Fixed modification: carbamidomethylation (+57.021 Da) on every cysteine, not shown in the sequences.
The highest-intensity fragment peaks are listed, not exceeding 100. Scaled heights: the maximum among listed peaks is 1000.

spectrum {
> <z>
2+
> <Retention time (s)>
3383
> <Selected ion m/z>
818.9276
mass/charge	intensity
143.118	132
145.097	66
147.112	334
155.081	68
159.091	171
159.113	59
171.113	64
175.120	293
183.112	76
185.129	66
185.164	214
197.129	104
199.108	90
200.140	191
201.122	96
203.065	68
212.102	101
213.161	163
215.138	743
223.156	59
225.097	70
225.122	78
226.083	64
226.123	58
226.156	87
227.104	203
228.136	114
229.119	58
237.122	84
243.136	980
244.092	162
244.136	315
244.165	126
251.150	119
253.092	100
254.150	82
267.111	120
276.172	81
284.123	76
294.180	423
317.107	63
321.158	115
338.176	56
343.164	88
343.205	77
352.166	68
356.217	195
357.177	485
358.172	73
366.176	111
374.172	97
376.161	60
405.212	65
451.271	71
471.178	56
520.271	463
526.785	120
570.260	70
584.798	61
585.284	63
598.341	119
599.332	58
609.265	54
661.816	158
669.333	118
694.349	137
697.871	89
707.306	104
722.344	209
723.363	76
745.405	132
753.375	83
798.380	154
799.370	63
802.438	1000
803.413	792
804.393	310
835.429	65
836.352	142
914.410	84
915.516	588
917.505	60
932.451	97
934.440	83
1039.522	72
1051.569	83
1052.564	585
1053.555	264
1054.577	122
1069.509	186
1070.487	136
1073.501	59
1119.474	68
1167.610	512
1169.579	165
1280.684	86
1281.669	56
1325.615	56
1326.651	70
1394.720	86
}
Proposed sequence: IENIDHLGFFIYR
Est. probability: 0.99
Modified residues: none
Chemical formula: C78H113N19O20
Calculated monoisotopic mass: 1635.8409 Da
Mass error: -0.2 ppm
Explained intensity: 55%
Bonds covered: 11 of 12
Protein's organism: Homo sapiens
Stretches of unproven order: I1-E2
Assigned peaks: 143.118 LG-CO internal; 171.113 LG internal; 175.120 y1; 200.140 NI-CO internal; 201.122 ID-CO internal; 215.138 a2; 223.156 HL-CO internal; 225.097 DH-CO internal; 225.122 b2-H2O; 226.083 EN-H2O internal; 228.136 NI internal; 229.119 ID internal; 243.136 b2; 244.092 EN internal; 251.150 HL internal; 253.092 DH internal; 321.158 y2-NH3; 338.176 y2; 343.164 NID internal; 352.166 GFF internal; 357.177 b3; 366.176 IDH internal; 451.271 y3; 520.271 b9²⁺; 526.785 y8²⁺; 584.798 b10-H2O²⁺; 585.284 b5; 598.341 y4; 694.349 a6; 697.871 y11²⁺; 722.344 b6; 723.363 b12-NH3²⁺; 745.405 y5; 753.375 y12-H2O²⁺; 802.438 y6; 835.429 b7; 915.516 y7; 1039.522 b9; 1052.564 y8; 1167.610 y9; 1169.579 b10-NH3; 1280.684 y10; 1281.669 b11-H2O; 1394.720 y11

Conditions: Biological source: Homo sapiens. Experimental condition: material: seminal plasma; clinical group: healthy normozoospermic fertile. Proteolysis was carried out with trypsin. Source instrument: Q Exactive HF.